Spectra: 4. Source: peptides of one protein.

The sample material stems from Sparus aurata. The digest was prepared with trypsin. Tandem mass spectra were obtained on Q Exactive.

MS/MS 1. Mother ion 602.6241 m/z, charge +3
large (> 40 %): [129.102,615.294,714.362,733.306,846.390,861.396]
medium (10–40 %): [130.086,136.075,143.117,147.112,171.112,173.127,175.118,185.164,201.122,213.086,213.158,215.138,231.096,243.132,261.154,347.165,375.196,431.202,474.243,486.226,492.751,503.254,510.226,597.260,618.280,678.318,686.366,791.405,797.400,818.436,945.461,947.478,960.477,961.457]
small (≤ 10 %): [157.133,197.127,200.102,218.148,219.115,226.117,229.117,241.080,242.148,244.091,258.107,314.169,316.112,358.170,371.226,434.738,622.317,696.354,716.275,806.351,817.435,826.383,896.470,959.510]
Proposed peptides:
1. KIEEDVM[+15.9949]VLDDQNNK | confident
Peak labels:
129.102  y1-H2O
130.086  y1-NH3
147.112  y1
185.164  internal VL-CO
201.122  internal LD-CO
213.158  internal VL
215.138  internal IE-CO
229.117  internal LD
243.132  internal IE
244.091  internal DQ
261.154  y2
358.170  y3-NH3
371.226  b3
375.196  y3
431.202  b7^2+
486.226  y4-NH3
503.254  y4
615.294  b5
618.280  y5
686.366  a6
696.354  b6-H2O
714.362  b6
716.275  y6-NH3
733.306  y6
797.400  b7-CH4SO
846.390  y7
861.396  b7
896.470  b8-CH4SO
945.461  y8

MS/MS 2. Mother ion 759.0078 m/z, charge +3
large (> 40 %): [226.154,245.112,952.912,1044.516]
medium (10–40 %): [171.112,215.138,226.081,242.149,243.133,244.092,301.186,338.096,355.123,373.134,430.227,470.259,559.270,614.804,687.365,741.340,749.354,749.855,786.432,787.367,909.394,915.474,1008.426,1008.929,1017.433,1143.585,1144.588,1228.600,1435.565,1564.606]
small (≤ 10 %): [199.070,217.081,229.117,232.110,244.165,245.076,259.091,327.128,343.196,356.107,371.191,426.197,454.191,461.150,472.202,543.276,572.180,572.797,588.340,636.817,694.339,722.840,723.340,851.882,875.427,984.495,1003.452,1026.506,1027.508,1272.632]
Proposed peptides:
1. AGIESDEESEPKSETSEPKPE | confident
Peak labels:
242.149  b3
245.112  y2
343.196  a4
371.191  b4
461.150  internal ESDE
470.259  y4
543.276  internal PKSET
614.804  y11^2+
722.840  y13^2+
723.340  y13^2+ isotope
787.367  y14^2+
851.882  y15^2+
909.394  y16^2+
952.912  y17^2+
1003.452  y9
1008.426  y18-H2O^2+
1008.929  y18-H2O^2+ isotope
1017.433  y18^2+
1228.600  y11
Likely also present: ENEVEEVKEEGPK [z=2] - b2 244.092, y2 244.165, y3 301.186, b3 373.134, y4 430.227, b4 472.202, y5 559.270, y6 687.365, y7 786.432, y8 915.474, y9 1044.516, y10 1143.585, y11 1272.632

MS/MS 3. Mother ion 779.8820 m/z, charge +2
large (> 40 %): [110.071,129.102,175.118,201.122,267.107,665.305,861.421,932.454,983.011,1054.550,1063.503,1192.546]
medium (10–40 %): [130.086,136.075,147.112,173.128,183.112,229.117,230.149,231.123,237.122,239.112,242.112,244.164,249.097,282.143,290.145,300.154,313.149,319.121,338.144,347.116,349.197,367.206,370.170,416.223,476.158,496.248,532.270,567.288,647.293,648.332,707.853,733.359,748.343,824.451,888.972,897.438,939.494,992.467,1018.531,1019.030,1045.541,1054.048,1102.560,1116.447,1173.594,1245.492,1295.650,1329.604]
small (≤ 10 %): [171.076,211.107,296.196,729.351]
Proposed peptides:
1. TKHEAMITDLEDR | confident
Peak labels:
110.071  H immonium
175.118  y1
230.149  b2
290.145  y2
338.144  internal HEA
349.197  b3-H2O
367.206  b3
496.248  b4
532.270  y4
567.288  b5
647.293  y5
665.305  y11^2+
729.351  y12^2+
748.343  y6
861.421  y7
992.467  y8
1063.503  y9
1192.546  y10
1329.604  y11

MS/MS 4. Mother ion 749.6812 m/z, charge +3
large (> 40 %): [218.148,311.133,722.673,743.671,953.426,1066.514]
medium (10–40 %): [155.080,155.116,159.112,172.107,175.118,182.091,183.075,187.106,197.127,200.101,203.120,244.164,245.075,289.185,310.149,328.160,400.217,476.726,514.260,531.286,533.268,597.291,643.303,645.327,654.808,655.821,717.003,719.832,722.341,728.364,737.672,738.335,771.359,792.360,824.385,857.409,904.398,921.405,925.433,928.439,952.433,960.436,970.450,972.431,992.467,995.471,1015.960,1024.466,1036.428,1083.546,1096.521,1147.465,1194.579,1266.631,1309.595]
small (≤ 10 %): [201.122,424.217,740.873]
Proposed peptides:
1. QAQLERDELQDEM[+15.9949]NNQAAK | confident
Peak labels:
172.107  a2
182.091  b2-H2O
183.075  b2-NH3
200.101  b2
201.122  y2-NH3
218.148  y2
245.075  internal DE
289.185  y3
310.149  b3-H2O
311.133  b3-NH3
328.160  b3
400.217  y4-NH3
424.217  b4-NH3
476.726  b8-H2O^2+
514.260  y5-NH3
531.286  y5
533.268  b9-H2O^2+
597.291  b10-H2O^2+
645.327  y6
654.808  b11-H2O^2+
728.364  y7-CH4SO
743.671  precursor-H2O^3+
792.360  y7
824.385  b7-NH3
857.409  y8-CH4SO
921.405  y8
928.439  y16-CH4SO^2+
952.433  b8-H2O
953.426  b8-NH3
960.436  y16^2+
970.450  b8
972.431  y9-CH4SO
992.467  y17-CH4SO^2+
1015.960  y17-NH3^2+
1024.466  y17^2+
1036.428  y9
1066.514  b9-NH3
1083.546  b9
1147.465  y10-NH3
1194.579  b10-NH3
1309.595  b11-NH3

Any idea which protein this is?
Myosin-9 (MYH9, A0A671YF00).